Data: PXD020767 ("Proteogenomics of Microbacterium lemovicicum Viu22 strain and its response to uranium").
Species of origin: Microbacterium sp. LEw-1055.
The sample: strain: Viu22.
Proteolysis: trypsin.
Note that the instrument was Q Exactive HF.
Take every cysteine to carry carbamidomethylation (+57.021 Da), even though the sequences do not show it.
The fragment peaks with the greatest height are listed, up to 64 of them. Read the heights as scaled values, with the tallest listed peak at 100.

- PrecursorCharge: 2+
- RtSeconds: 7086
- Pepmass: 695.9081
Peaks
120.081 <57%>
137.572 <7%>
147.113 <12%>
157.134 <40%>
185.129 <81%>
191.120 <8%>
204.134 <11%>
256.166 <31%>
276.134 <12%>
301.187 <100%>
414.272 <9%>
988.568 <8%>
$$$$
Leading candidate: IAAFGAFVSLLPGK
Confidence in the match: 0.99
Could also be: -
Formula: C68H107N15O16 | Mass error: -0.3 ppm | Matched intensity: 94% | Cleavages seen: 6 of 13 | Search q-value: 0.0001 | Order taken from the database: I1-A2, F4-L10
Identified fragments: y1 = 147.113 | y2 = 204.134 | y3 = 301.187 | y4 = 414.272 | b2 = 185.129 | b3 = 256.166 | a2 = 157.134 | internal-AFG = 276.134 | imm F = 120.081